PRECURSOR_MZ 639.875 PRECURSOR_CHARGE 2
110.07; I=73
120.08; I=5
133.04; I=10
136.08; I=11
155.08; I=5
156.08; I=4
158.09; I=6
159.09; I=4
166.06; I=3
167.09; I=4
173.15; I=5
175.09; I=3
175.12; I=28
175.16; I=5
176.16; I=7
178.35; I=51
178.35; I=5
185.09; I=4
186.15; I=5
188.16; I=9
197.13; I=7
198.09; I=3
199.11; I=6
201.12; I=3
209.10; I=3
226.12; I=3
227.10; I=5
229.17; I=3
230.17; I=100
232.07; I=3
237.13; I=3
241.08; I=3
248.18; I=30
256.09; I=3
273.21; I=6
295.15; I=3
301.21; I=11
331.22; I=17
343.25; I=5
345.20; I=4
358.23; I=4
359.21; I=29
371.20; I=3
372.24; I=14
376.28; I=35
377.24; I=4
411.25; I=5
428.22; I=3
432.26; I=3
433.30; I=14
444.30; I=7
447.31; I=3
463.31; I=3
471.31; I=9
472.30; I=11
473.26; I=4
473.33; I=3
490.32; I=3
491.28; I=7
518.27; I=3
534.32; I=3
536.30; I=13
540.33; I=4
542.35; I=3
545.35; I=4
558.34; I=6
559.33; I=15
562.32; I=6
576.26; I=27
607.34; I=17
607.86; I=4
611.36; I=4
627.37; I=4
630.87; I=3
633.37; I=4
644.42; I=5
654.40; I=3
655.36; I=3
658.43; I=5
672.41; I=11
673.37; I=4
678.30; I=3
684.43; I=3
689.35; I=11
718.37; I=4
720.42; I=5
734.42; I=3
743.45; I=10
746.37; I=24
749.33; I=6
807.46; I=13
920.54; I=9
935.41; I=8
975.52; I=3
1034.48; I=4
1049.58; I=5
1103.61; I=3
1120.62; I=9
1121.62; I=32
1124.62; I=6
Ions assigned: 133.04 is C(cam) immonium, 230.17 is tag ion, 331.22 is a1+, 359.21 is b1+, 376.28 is y1+, 444.30 is a2+, 472.30 is b2+, 536.30 is y2+, 559.33 is b3+, 607.34 is y3+, 630.87 is precursor-H2O++, 644.42 is a4+, 654.40 is b4-H2O+, 672.41 is b4+, 720.42 is y4+, 743.45 is b5+, 807.46 is y5+, 920.54 is y6+
Best candidate: [TMT6plex]-EISLAC[Carbamidomethyl]K[TMT6plex] (confidence 99%)
Molecular formula: C50[13C]8H101N11[15N]2O16S
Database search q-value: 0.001
Protein: Isoform 4 of Microtubule-associated protein 4 (MAP4, P27816-4)
Residues: 279-285
Neutral mass: 1277.735 Da

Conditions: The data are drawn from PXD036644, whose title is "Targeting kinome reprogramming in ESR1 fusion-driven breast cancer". The study covers Homo sapiens and Mus musculus. The sample: material: patient-derived xenograft tumor; clinical group: ER-positive breast cancer; fraction: 05. Digestion protease: trypsin. Run on LTQ Orbitrap, fragmented with HCD.